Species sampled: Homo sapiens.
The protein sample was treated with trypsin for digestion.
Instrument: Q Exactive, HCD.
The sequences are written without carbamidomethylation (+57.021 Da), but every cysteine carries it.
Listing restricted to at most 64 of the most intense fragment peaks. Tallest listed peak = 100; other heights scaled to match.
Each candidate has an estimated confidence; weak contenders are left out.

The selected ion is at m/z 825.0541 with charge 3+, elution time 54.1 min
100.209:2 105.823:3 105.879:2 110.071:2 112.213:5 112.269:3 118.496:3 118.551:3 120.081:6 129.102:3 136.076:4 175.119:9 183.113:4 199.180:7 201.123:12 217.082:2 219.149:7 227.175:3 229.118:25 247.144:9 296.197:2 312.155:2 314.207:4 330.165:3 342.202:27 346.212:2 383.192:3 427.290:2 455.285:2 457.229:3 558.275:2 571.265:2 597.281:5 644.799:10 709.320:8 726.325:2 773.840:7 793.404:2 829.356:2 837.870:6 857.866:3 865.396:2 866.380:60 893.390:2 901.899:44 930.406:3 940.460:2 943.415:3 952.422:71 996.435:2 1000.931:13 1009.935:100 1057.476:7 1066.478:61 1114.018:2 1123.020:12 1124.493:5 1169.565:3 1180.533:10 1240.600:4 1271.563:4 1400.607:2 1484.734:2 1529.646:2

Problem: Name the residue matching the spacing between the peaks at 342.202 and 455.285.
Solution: Measured gap 113.083 versus residue mass 113.084: a match to leucine or isoleucine (L/I).

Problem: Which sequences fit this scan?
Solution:
#1 LDILDTAGQEEFGAMREQYMR, very strong

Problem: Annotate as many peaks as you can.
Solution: [(175.119, "y1 +R"), (597.281, "y4 +QYM"), (726.325, "y5 +E"), (571.265, "y9²⁺"), (644.799, "y10²⁺ +F"), (709.320, "y11²⁺ +E"), (773.840, "y12²⁺ +E"), (837.870, "y13²⁺ +Q"), (866.380, "y14²⁺ +G"), (901.899, "y15²⁺ +A"), (952.422, "y16²⁺ +T"), (1009.935, "y17²⁺ +D"), (1066.478, "y18²⁺ +L"), (1123.020, "y19²⁺ +I"), (1180.533, "y20²⁺ +D"), (229.118, "b2 +LD"), (342.202, "b3 +I"), (455.285, "b4 +L"), (865.396, "y6-NH3"), (996.435, "y7-NH3"), (1124.493, "y9-NH3"), (1271.563, "y10-NH3"), (1400.607, "y11-NH3"), (1529.646, "y12-NH3"), (829.356, "y13-NH3²⁺"), (857.866, "y14-NH3²⁺"), (893.390, "y15-NH3²⁺"), (943.415, "y16-H2O²⁺"), (1000.931, "y17-H2O²⁺"), (1057.476, "y18-H2O²⁺"), (1114.018, "y19-H2O²⁺"), (201.123, "a2"), (314.207, "a3"), (427.290, "a4"), (199.180, "internal IL-CO"), (217.082, "internal DT"), (227.175, "internal IL"), (312.155, "internal LDT-H2O"), (330.165, "internal LDT"), (457.229, "internal DILD"), (120.081, "Imm-F"), (136.076, "Imm-Y")]

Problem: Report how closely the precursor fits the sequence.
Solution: theoretical_mz=825.0544; error=-0.4 ppm.

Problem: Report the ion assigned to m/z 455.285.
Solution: The peak at m/z 455.285 is assigned to b4, which represents the first 4 residues (LDIL), charge 1+.

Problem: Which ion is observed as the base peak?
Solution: The peak at m/z 1009.935 is the ion y17²⁺, which here means the last 17 residues (DTAGQEEFGAMREQYMR), charge 2+.

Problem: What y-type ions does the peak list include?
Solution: y1, y4, y5, y9, y10, y11, y12, y13, y14, y15, y16, y17, y18, y19 and y20.